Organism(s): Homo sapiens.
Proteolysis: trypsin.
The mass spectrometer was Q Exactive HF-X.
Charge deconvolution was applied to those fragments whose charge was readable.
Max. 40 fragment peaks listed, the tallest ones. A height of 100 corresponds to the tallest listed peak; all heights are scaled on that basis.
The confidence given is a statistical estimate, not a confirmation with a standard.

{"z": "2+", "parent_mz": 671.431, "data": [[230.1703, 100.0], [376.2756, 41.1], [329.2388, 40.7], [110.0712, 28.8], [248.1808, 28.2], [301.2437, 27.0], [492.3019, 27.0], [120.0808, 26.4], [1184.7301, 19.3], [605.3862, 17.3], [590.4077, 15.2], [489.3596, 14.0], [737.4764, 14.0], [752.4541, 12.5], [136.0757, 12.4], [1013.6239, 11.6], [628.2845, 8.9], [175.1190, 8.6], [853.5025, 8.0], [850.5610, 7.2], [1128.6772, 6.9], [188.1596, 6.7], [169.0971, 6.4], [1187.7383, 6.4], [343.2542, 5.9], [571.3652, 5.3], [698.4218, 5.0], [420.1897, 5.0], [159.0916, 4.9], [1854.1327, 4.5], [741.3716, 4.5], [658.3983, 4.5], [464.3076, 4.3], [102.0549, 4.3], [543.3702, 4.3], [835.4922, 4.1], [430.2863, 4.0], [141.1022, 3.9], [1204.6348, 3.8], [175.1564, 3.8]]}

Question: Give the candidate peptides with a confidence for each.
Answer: [TMT6plex]-VYLFTIK[TMT6plex] (confidence 99%)

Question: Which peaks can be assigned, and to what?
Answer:
376.2756	y1
489.3596	y2
590.4077	y3
737.4764	y4
850.5610	y5
1013.6239	y6
329.2388	b1
492.3019	b2
605.3862	b3
752.4541	b4
853.5025	b5
835.4922	b5-H2O
301.2437	a1
464.3076	a2
120.0808	immonium F
136.0757	immonium Y
230.1703	whole tag

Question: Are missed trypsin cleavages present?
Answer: No.

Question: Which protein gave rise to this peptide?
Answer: Integrin alpha-2 (ITGA2, P17301), residues 527 to 533.